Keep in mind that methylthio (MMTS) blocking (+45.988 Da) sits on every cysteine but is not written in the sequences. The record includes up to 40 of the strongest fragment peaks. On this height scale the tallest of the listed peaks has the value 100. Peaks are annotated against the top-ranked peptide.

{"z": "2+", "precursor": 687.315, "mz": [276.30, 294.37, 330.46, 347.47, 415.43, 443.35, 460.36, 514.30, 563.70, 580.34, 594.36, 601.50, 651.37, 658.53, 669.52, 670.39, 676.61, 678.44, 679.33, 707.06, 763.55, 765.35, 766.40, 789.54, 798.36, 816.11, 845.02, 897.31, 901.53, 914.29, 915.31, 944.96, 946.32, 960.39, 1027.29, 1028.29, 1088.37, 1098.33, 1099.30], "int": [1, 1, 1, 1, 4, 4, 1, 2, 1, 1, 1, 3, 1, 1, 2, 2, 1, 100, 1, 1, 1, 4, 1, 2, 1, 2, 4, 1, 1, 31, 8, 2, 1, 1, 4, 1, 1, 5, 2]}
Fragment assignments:
ion	m/z
y6	765.35
y7	914.29
y8	1027.29
y9	1098.33
b4-NH3	443.35
prec-H2O++	678.44
y6 iso1	766.40
y7 iso1	915.31
y8 iso1	1028.29
y9 iso1	1099.30
Likeliest peptide: QFAICNDELFK (confidence 99%)
PTMs: only the fixed ones
Elemental formula: C61H92N14O18S2
Calculated monoisotopic mass: 1372.6155 Da
Bonds covered: 4 of 10
Source protein: Upstream activation factor subunit spp27 (BEMITA_LOCUS14314, A0A9P0FB32)
Protein positions: 224-234
Organism: Bemisia tabaci
Observed mass: 1372.615 Da

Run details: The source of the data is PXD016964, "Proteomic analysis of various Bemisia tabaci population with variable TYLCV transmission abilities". organism=Bemisia tabaci. Sample conditions: material: whole adult insects; medium: cotton seedlings. Digestion: trypsin. These spectra were measured on LTQ Orbitrap Velos. The fragment scans are low resolution (about ±0.5 m/z).